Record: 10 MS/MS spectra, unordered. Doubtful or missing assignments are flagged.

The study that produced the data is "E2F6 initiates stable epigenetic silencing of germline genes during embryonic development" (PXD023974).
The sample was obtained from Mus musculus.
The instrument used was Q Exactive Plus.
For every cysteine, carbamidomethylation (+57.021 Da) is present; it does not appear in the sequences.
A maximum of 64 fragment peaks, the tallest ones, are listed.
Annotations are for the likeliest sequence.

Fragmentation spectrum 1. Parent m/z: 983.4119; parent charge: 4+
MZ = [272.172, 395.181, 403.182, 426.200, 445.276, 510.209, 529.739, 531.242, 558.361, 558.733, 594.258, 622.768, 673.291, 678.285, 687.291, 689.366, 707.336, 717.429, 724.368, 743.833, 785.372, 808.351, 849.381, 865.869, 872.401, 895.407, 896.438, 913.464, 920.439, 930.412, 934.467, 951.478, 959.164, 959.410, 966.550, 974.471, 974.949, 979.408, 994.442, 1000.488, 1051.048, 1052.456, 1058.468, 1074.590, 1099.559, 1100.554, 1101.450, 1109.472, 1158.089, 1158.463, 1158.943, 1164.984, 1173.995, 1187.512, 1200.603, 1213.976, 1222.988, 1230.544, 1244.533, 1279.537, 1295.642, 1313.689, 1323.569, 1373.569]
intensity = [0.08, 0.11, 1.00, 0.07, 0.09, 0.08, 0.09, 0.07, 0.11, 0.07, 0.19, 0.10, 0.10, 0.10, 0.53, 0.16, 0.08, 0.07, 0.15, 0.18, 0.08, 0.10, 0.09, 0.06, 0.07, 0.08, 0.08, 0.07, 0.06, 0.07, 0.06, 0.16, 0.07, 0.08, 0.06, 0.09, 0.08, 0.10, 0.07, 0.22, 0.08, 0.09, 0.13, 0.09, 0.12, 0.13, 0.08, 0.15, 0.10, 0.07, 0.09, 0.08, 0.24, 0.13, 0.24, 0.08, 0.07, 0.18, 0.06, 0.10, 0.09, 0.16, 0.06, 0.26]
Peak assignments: 403.18 -> y4 | 687.29 -> b12++ | 1373.57 -> b12 | 1174.00 -> y21-H3PO4++ | 594.26 -> b10++ | 743.83 -> b13++ | 1230.54 -> y22-H3PO4++ | 1109.47 -> y20-H3PO4++ | 1187.51 -> b10 | 1058.47 -> b9 | 395.18 -> b3 | 808.35 -> b14++ | 622.77 -> b11++ | 678.29 -> b12-H2O++ | 1279.54 -> y22++ | 529.74 -> b9++ | 974.47 -> y9 | 785.37 -> b6 | 1213.98 -> y21-H2O++ | 1101.45 -> b20-H3PO4++ | 510.21 -> b4 | 895.41 -> y16++ | 872.40 -> b7 | 531.24 -> y5 | 1222.99 -> y21++ | 1158.46 -> y20++ | 994.44 -> y18-H3PO4++ | 865.87 -> b15++ | 1323.57 -> y24-H3PO4++ | 1244.53 -> b11
Hits:
- WAHDKFSGEEGEIEDDES(ph)GTENREEKDSLQPSAE | 0.85
- WAHDKFSGEEGEIEDDESGT(ph)ENREEKDSLQPSAE | 0.10

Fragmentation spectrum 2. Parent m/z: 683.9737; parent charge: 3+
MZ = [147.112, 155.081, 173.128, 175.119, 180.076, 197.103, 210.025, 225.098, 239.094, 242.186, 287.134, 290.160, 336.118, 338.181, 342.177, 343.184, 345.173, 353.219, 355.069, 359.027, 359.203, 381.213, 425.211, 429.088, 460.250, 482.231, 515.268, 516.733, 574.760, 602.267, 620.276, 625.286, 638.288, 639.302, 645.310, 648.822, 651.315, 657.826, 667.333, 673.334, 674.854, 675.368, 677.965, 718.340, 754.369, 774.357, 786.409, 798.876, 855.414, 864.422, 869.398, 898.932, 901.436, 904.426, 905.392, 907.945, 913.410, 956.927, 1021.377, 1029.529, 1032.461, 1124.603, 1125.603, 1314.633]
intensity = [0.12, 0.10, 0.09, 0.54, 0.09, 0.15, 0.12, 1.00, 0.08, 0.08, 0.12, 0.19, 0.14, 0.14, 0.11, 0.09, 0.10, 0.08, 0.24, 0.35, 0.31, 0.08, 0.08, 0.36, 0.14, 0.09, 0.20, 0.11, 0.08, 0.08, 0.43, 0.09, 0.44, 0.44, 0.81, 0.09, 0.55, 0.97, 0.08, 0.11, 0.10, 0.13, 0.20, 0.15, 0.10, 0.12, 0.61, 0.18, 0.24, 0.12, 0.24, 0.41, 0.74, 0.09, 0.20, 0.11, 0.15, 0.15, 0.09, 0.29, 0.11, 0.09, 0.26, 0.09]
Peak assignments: 225.10 -> b2 | 657.83 -> y12++ | 901.44 -> y8 | 786.41 -> y7 | 651.32 -> parent-H3PO4+++ | 175.12 -> y1 | 638.29 -> b7-H3PO4 | 359.20 -> y3 | 1029.53 -> y9 | 515.27 -> y9++ | 677.97 -> parent-H2O+++ | 913.41 -> y17++ | 956.93 -> y18++ | 197.10 -> a2 | 338.18 -> b3 | 460.25 -> y4 | 864.42 -> y17-H3PO4++ | 342.18 -> y3-NH3 | 345.17 -> int(KDT) | 155.08 -> int(PG) | 1021.38 -> b10 | 648.82 -> y12-H2O++ | 482.23 -> b5 | 1314.63 -> y12 | 343.18 -> y6++ | 425.21 -> b4
Hits:
- HSLSGSS(ph)PGMKDTPQTPSR | 0.75
- HSLSGS(ph)SPGMKDTPQTPSR | 0.25

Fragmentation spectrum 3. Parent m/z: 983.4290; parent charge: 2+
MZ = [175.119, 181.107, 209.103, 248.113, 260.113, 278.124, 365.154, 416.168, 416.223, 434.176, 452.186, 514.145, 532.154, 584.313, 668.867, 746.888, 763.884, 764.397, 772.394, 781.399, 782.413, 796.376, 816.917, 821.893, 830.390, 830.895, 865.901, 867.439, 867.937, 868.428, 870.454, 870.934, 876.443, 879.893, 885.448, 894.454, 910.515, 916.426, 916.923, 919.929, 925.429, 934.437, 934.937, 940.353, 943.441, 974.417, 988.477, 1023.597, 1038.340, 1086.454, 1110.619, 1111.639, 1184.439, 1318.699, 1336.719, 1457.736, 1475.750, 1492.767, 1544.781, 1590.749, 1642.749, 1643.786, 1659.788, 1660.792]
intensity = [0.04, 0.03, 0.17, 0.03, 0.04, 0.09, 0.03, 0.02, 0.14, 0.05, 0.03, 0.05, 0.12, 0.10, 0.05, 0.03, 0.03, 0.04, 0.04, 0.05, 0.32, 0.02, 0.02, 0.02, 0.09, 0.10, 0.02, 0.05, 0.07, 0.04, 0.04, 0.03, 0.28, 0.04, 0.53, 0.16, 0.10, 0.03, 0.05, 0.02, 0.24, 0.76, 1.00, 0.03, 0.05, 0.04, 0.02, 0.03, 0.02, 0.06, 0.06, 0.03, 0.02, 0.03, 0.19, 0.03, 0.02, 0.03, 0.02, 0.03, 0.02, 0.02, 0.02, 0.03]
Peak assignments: 934.94 -> parent-H3PO4++ isotope | 934.44 -> parent-H3PO4++ | 782.41 -> y8 | 1336.72 -> y13 | 209.10 -> b2 | 416.22 -> y4 | 532.15 -> b5-H3PO4 | 830.90 -> y16-H3PO4++ isotope | 584.31 -> y6 | 910.52 -> y9 | 278.12 -> b3-H3PO4 | 830.39 -> y16-H3PO4++ | 1110.62 -> y11 | 1086.45 -> b10-H3PO4 | 668.87 -> y13++ | 764.40 -> y8-H2O | 175.12 -> y1 | 974.42 -> parent-H2O++ | 1023.60 -> y10 | 1111.64 -> y11 isotope | 1590.75 -> y15 | 1492.77 -> y15-H3PO4 | 365.15 -> b4-H3PO4 | 1660.79 -> y16-H3PO4 isotope | 1318.70 -> y13-H2O | 746.89 -> y15-H3PO4++ | 181.11 -> a2 | 865.90 -> y17-H3PO4++ | 1184.44 -> b10 | 1038.34 -> b9-H2O | 1659.79 -> y16-H3PO4
Hits:
- HAS(ph)SS(ph)PESLKPTPAPGSR | 0.98

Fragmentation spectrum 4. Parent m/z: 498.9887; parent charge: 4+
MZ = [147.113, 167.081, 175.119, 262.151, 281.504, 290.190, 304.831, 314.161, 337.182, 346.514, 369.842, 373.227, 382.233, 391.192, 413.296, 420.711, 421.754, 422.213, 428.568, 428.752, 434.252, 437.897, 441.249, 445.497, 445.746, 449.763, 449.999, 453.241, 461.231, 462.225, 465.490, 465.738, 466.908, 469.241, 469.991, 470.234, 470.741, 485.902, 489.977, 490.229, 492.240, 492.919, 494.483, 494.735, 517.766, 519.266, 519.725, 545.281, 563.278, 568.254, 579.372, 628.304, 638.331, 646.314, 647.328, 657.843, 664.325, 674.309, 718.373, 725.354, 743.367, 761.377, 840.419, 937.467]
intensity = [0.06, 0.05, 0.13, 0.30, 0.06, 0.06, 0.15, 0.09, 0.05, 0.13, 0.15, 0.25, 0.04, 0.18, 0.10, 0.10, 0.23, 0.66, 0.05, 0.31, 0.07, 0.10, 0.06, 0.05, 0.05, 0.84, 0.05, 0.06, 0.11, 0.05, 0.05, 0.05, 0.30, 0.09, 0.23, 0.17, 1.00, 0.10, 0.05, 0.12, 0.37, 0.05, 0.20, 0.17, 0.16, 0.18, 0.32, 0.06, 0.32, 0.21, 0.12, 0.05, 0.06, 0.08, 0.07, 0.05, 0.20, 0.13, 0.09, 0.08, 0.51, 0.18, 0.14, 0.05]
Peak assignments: 470.74 -> b8-H3PO4++ | 422.21 -> b7-H3PO4++ | 743.37 -> y7-H2O | 492.24 -> y4 | 563.28 -> y5 | 519.73 -> b8++ | 262.15 -> y2 | 568.25 -> b9++ | 494.48 -> parent-H2O++++ | 664.33 -> y6 | 761.38 -> y7 | 391.19 -> y3 | 519.27 -> b9-H3PO4++ | 494.74 -> parent-NH3++++ | 517.77 -> y10-H2O++ | 840.42 -> y8-H2O | 175.12 -> y1 | 579.37 -> b5-H3PO4 | 420.71 -> y8-H2O++ | 413.30 -> b3 | 469.24 -> y9-H2O++ | 646.31 -> y6-H2O | 290.19 -> b5-H3PO4++ | 937.47 -> y9-H2O
Hits:
- KRKPS(ph)PS(ph)PPPPTATESR | 0.99

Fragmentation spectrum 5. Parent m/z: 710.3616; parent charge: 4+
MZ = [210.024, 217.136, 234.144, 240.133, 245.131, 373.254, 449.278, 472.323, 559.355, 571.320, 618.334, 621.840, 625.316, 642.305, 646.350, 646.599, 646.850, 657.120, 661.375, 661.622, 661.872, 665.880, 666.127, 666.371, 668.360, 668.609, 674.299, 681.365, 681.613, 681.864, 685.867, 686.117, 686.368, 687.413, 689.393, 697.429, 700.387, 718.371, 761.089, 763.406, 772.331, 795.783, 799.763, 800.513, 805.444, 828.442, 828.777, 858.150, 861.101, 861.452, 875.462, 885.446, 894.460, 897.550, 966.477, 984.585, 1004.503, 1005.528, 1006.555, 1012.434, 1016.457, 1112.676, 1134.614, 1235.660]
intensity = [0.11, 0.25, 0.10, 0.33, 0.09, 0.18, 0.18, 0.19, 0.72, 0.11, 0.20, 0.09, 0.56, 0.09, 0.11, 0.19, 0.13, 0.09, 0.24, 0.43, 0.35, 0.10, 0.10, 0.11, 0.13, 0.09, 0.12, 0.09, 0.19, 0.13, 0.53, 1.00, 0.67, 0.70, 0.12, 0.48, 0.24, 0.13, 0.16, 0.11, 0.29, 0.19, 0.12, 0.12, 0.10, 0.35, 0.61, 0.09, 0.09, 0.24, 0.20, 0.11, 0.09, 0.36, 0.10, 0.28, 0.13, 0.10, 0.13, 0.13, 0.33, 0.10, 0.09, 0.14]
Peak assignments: 686.12 -> parent-H3PO4++++ isotope | 559.36 -> y5 | 687.41 -> y6 | 686.37 -> parent-H3PO4++++ 2nd isotope | 685.87 -> parent-H3PO4++++ | 697.43 -> y13++ | 897.55 -> y8 | 240.13 -> b3-H2O | 984.59 -> y9 | 700.39 -> y18+++ | 472.32 -> y4 | 373.25 -> y3 | 449.28 -> y8++ | 674.30 -> b12-H3PO4++ | 1112.68 -> y10 | 642.31 -> b7-H3PO4 | 861.10 -> y22+++
Hits:
- ASVSDLS(ph)PRERS(ph)PALKSPLQSVVVR | 0.55
- AS(ph)VSDLSPRERS(ph)PALKSPLQSVVVR | 0.15
- ASVS(ph)DLSPRERS(ph)PALKSPLQSVVVR | 0.10

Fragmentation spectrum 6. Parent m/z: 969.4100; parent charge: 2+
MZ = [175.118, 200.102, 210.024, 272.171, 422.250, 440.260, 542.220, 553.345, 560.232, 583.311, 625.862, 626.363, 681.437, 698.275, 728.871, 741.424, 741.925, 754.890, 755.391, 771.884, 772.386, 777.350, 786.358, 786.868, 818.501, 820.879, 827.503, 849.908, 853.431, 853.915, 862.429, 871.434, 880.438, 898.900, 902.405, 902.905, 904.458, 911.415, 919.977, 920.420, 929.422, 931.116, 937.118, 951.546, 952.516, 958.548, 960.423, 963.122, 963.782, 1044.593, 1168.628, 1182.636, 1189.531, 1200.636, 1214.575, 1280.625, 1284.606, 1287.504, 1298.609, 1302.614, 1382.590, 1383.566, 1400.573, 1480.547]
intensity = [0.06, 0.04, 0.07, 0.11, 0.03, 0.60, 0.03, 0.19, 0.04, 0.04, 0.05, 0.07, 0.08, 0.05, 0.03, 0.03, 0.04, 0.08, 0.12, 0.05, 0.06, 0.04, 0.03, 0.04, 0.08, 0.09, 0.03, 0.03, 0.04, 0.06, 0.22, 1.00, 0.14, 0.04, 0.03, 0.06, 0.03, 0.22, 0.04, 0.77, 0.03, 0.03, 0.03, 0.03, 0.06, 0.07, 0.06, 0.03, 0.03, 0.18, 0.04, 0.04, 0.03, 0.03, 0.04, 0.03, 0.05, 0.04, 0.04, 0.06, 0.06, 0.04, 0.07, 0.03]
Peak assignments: 920.42 -> parent-H3PO4++ | 440.26 -> y4 | 553.35 -> y5 | 1044.59 -> y9 | 272.17 -> y2 | 820.88 -> y15-H3PO4++ | 681.44 -> y6 | 818.50 -> y7 | 1400.57 -> b13-H3PO4 | 175.12 -> y1 | 200.10 -> b2 | 1287.50 -> b12-H3PO4 | 1298.61 -> y11 | 786.87 -> y14++ isotope | 777.35 -> y14-H2O++ | 422.25 -> y4-H2O | 786.36 -> y14++ | 1480.55 -> b13-H2O | 542.22 -> b6-H3PO4 | 1200.64 -> y11-H3PO4 | 1280.63 -> y11-H2O
Hits:
- AQS(ph)GTDS(ph)SPEHKIPAPR | 0.30
- AQS(ph)GTDSS(ph)PEHKIPAPR | 0.30
- AQSGT(ph)DSS(ph)PEHKIPAPR | 0.20
- AQSGT(ph)DS(ph)SPEHKIPAPR | 0.15

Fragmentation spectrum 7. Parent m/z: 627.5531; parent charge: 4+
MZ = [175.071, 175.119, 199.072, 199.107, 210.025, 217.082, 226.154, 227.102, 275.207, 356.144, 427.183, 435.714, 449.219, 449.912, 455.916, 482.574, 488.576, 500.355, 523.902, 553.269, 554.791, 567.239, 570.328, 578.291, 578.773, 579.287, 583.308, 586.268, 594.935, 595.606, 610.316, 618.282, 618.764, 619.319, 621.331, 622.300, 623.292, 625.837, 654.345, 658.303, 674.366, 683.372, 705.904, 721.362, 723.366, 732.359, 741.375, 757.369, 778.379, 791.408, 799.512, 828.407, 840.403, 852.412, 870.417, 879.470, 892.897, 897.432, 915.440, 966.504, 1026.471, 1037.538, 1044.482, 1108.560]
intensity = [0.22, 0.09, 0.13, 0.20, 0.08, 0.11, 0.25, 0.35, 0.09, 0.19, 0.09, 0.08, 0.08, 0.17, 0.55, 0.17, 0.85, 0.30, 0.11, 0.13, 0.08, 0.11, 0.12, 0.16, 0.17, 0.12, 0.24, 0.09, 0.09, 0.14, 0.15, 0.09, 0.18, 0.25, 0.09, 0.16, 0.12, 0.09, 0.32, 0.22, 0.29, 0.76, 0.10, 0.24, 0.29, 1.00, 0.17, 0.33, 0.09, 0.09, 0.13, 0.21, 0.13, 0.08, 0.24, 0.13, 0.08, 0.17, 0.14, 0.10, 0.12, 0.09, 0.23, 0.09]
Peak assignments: 732.36 -> y13++ | 488.58 -> y13+++ | 683.37 -> y13-H3PO4++ | 227.10 -> int(EP) | 757.37 -> b7 | 654.35 -> int(PKEEVA) | 500.36 -> y4 | 226.15 -> int(PK) | 583.31 -> int(PKEEV) | 1044.48 -> b10 | 658.30 -> b6 | 175.07 -> b2 | 828.41 -> b8 | 199.11 -> int(PT) | 356.14 -> int(EPE) | 897.43 -> b9-H2O | 915.44 -> b9 | 840.40 -> y15++ | 199.07 -> int(SE-H2O) | 623.29 -> parent-NH3++++ | 1026.47 -> b10-H2O | 570.33 -> y11-H3PO4++ | 217.08 -> int(SE) | 966.50 -> y8 | 427.18 -> int(PEEA) | 1037.54 -> y9 | 778.38 -> y21+++ | 791.41 -> y15-H3PO4++ | 275.21 -> y2 | 554.79 -> y10++ | 449.22 -> b9-H2O++
Hits:
- SSPKEEVASEPEEAAS(ph)PTTPKKK | 0.70
- SSPKEEVASEPEEAASPTT(ph)PKKK | 0.20

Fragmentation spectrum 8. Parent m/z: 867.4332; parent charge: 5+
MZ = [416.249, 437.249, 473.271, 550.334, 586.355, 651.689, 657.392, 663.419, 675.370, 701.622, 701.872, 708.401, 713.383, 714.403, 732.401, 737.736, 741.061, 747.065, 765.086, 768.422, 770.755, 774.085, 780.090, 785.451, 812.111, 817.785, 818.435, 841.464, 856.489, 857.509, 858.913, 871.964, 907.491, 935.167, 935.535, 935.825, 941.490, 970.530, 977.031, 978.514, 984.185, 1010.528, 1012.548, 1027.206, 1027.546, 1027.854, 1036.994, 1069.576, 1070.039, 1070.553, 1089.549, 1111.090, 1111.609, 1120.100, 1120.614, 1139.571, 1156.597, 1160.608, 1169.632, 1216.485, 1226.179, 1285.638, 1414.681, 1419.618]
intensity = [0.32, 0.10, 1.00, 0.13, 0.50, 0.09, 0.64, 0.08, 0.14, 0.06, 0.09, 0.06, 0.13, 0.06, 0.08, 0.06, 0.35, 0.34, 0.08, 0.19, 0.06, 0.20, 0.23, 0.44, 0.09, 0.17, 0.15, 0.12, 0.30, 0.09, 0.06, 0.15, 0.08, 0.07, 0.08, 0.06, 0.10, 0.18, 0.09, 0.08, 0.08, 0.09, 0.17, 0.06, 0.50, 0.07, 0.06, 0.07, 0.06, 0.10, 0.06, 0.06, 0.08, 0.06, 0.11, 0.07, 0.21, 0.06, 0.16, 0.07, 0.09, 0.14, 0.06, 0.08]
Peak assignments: 473.27 -> y5 | 657.39 -> y7 | 586.36 -> y6 | 1027.55 -> y11 | 785.45 -> y8 | 747.07 -> b21+++ | 416.25 -> y4 | 856.49 -> y9 | 780.09 -> b22+++ | 1156.60 -> y12 | 768.42 -> y8-NH3 | 970.53 -> y10 | 1012.55 -> b19++ | 817.79 -> b23+++ | 1169.63 -> b22++ | 871.96 -> b16++ | 675.37 -> b19+++ | 1285.64 -> y13 | 550.33 -> b5 | 713.38 -> b20+++ | 841.46 -> b24+++ | 1120.61 -> b21++ isotope | 437.25 -> b4 | 977.03 -> b18++ | 1010.53 -> y11-NH3 | 1226.18 -> b23++ | 651.69 -> b18+++ | 663.42 -> b6 | 1111.61 -> b21-H2O++ isotope | 1069.58 -> b20++ | 1139.57 -> y12-NH3 | 1120.10 -> b21++ | 1414.68 -> y14 | 1111.09 -> b21-H2O++
Hits:
- TVVHLLSGKS(ph)PKKSAEPLANTVLAS(ph)ETEEEGNAQALGPTAK | 0.45
- TVVHLLSGKSPKKS(ph)AEPLANTVLAS(ph)ETEEEGNAQALGPTAK | 0.15
- TVVHLLS(ph)GKSPKKSAEPLANTVLAS(ph)ETEEEGNAQALGPTAK | 0.15
- TVVHLLSGKS(ph)PKKSAEPLANTVLASET(ph)EEEGNAQALGPTAK | 0.10

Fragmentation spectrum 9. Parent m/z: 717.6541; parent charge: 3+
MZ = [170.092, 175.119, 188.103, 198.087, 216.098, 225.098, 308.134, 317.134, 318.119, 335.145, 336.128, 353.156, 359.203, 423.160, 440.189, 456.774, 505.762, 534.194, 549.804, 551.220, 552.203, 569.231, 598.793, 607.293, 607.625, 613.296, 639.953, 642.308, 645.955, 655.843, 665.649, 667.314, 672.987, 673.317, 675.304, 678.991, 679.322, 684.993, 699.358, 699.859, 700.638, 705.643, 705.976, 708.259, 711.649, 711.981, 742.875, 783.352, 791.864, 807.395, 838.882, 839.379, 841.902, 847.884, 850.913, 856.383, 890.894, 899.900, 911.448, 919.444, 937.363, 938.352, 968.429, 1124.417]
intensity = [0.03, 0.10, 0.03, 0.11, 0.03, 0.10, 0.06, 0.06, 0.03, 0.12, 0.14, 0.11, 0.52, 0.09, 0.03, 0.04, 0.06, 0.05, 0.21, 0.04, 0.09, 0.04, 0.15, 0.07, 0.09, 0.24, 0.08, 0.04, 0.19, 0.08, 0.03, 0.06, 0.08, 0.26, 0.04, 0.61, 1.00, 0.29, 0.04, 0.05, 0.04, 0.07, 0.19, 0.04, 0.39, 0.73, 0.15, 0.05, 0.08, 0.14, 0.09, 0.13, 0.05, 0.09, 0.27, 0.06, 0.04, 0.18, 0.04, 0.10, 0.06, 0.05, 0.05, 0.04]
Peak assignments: 711.98 -> parent-NH3+++ | 359.20 -> y3 | 711.65 -> parent-H2O+++ | 684.99 -> parent-H3PO4+++ | 850.91 -> y16-H3PO4++ | 549.80 -> y10-H3PO4++ | 645.96 -> y17+++ | 899.90 -> y16++ | 742.88 -> y14-H3PO4++ | 598.79 -> y10++ | 807.40 -> y15-H3PO4++ | 336.13 -> b3-NH3 | 335.15 -> b3-H2O | 198.09 -> b2-H2O | 353.16 -> b3 | 919.44 -> y17-H3PO4++ | 175.12 -> y1 | 225.10 -> int(SH) | 423.16 -> b4-NH3 | 552.20 -> b5-NH3 | 847.88 -> b16-H3PO4++ | 791.86 -> y14++ | 655.84 -> y12-H3PO4++ | 937.36 -> b9-H2O | 856.38 -> y15++ | 505.76 -> y8++ | 938.35 -> b9-NH3 | 699.86 -> y13-H3PO4++ isotope | 783.35 -> y6 | 968.43 -> y17++ | 456.77 -> y8-H3PO4++ | 1124.42 -> b11-NH3 | 551.22 -> b5-H2O | 569.23 -> b5 | 699.36 -> y13-H3PO4++ | 890.89 -> y16-H2O++ | 911.45 -> y7 | 216.10 -> b2 | 188.10 -> a2 | 440.19 -> b4
Hits:
- QSHSESSPDGEVKSRT(ph)PSR | 0.80
- QSHSESSPDGEVKS(ph)RTPSR | 0.15

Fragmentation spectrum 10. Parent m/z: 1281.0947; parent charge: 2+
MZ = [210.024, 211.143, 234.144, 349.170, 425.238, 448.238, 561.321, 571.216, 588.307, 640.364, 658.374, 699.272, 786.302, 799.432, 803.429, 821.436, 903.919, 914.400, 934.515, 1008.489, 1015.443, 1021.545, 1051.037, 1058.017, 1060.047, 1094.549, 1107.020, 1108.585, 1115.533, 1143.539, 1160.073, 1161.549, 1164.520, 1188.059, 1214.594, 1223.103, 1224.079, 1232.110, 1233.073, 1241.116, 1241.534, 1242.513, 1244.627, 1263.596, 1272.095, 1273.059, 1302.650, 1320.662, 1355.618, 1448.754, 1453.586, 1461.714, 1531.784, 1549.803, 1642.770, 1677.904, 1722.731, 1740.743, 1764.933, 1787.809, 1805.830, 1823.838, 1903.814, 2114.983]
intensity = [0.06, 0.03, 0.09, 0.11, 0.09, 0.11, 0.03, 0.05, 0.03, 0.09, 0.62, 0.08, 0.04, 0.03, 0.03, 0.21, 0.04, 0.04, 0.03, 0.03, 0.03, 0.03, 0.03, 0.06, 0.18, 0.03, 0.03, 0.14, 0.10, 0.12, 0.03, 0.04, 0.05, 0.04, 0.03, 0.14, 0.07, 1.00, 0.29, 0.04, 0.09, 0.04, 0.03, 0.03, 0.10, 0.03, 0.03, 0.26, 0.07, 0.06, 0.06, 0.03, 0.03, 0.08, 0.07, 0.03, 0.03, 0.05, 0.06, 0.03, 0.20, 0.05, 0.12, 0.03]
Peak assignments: 1232.11 -> parent-H3PO4++ | 658.37 -> y6 | 1320.66 -> y12 | 821.44 -> y7 | 1805.83 -> b17-H3PO4 | 1060.05 -> y19++ | 1108.59 -> y10 | 1143.54 -> y20++ | 1903.81 -> b17 | 448.24 -> y4 | 349.17 -> y3 | 1272.10 -> parent-H2O++ | 1115.53 -> b21-H3PO4++ | 234.14 -> y2 | 425.24 -> int(PLVD) | 640.36 -> y6-H2O | 699.27 -> b7-H3PO4 | 1549.80 -> y14 | 1642.77 -> b16-H3PO4 | 1355.62 -> b13-H3PO4 | 1058.02 -> b20-H3PO4++ | 1764.93 -> y16 | 1453.59 -> b13 | 1448.75 -> y13 | 1164.52 -> b21++ | 1740.74 -> b16 | 571.22 -> b6-H3PO4 | 786.30 -> b8-H3PO4 | 914.40 -> b9-H3PO4 | 803.43 -> y7-H2O | 1015.44 -> b10-H3PO4 | 211.14 -> int(PL) | 1677.90 -> y15 | 1051.04 -> y19-H2O++ | 1302.65 -> y12-H2O | 1531.78 -> y14-H2O | 1107.02 -> b20++ | 561.32 -> y5 | 1008.49 -> b19-H3PO4++ | 1021.55 -> y9 | 1160.07 -> y21-H3PO4++ | 934.52 -> y8 | 1094.55 -> y20-H3PO4++ | 1722.73 -> b16-H2O
Hits:
- SGMS(ph)PEQSKTKPDSSIYPLVDSK | 0.98